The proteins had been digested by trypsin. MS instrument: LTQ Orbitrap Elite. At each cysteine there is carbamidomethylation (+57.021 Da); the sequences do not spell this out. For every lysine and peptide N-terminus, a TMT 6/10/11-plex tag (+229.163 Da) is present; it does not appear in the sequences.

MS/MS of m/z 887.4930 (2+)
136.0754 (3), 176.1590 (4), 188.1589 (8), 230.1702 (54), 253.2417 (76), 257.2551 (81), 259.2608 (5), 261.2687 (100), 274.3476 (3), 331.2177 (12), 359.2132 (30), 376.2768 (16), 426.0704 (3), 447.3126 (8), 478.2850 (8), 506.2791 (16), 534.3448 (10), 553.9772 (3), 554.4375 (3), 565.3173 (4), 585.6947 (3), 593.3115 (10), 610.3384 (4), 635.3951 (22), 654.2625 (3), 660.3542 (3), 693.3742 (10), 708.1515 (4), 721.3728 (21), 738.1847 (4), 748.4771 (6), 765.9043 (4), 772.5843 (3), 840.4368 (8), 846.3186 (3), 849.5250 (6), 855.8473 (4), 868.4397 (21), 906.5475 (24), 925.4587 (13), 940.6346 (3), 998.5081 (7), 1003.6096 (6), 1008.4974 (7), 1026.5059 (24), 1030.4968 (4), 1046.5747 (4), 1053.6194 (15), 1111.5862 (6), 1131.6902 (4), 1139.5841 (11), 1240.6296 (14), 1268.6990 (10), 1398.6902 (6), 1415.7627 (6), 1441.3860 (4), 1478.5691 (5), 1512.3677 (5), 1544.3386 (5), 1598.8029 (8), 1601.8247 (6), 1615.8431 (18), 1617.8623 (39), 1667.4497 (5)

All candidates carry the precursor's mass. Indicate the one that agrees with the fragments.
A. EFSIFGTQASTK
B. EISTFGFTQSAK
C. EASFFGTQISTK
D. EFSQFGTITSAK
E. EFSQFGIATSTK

Final answer: D, EFSQFGTITSAK. Matched b and y ions per candidate: 9 for A, 7 for B, 6 for C, 20 for D and 13 for E.

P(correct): 99%
Identified fragments: 230.1702 (tag ion), 331.2177 (a1), 359.2132 (b1), 376.2768 (y1), 447.3126 (y2), 478.2850 (a2), 506.2791 (b2), 534.3448 (y3), 565.3173 (a3), 593.3115 (b3), 635.3951 (y4), 693.3742 (a4), 721.3728 (b4), 748.4771 (y5), 849.5250 (y6), 868.4397 (b5), 906.5475 (y7), 925.4587 (b6), 998.5081 (a7), 1008.4974 (b7-H2O), 1026.5059 (b7), 1053.6194 (y8), 1139.5841 (b8), 1240.6296 (b9), 1268.6990 (y10), 1398.6902 (b11), 1415.7627 (y11)